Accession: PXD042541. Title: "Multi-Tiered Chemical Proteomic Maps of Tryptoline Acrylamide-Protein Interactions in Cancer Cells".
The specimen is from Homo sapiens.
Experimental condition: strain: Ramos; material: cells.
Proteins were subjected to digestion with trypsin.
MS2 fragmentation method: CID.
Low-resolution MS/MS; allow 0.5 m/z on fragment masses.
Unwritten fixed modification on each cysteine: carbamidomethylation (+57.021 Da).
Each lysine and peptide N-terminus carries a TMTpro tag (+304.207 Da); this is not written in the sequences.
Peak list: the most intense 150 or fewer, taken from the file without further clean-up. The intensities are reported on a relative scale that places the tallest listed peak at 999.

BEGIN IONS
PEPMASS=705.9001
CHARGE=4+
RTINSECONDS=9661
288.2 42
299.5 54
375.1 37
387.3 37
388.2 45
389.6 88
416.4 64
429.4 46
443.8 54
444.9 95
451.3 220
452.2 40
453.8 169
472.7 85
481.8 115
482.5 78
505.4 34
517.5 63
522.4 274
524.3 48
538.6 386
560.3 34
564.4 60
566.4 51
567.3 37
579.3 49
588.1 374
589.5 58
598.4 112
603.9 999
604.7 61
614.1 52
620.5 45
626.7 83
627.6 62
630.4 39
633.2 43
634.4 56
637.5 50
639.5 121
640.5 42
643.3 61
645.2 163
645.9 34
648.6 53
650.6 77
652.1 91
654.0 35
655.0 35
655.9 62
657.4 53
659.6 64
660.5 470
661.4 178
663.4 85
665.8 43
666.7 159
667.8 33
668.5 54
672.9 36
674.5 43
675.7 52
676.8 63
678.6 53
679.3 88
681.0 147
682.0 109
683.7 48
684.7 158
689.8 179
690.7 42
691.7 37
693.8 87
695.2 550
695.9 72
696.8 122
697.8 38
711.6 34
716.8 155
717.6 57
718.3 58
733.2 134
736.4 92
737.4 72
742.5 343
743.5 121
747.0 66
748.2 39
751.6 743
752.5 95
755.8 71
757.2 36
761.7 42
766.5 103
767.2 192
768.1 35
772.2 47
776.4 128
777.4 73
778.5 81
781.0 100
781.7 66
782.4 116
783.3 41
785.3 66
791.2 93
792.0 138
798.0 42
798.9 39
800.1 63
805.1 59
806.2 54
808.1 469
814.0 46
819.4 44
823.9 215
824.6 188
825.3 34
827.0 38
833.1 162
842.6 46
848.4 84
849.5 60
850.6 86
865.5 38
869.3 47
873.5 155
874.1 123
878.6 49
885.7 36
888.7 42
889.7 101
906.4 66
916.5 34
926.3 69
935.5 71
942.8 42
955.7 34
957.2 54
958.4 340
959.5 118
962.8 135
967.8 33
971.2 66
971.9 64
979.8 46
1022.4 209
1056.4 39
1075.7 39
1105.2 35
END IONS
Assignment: VTGLTEGLVDVILYHQPDDK, 99%
Chemical formula: C115[13C]14H208N26[15N]4O39
Backbone bonds with an ion: 13 of 19
Protein match: Isoform 2 of Heterogeneous nuclear ribonucleoprotein R (HNRNPR, O43390-2)
Position in protein: 269-288
Species: Homo sapiens
Neutral mass: 2819.571 Da
Order not fixed by the main ion series: V1-T2, G3-T5, E6-L8, P17-D18
Peak assignments: y1 (451.3) | y1 iso1 (452.2) | b2 (505.4) | y6²⁺ (522.4) | b8²⁺ (538.6) | y2 (566.4) | b9²⁺ (588.1) | y7²⁺ (603.9) | y8²⁺ (660.5) | y3-H2O (663.4) | b11²⁺ (695.2) | b12-H2O²⁺ (742.5) | b12²⁺ (751.6) | y10²⁺ (766.5) | b5 (776.4) | b5 iso1 (777.4) | y4 (778.5) | b13²⁺ (808.1) | y11²⁺ (823.9) | y12²⁺ (873.5) | b14²⁺ (889.7) | y5 (906.4) | y14²⁺ or b15²⁺ (958.4) | b16²⁺ (1022.4)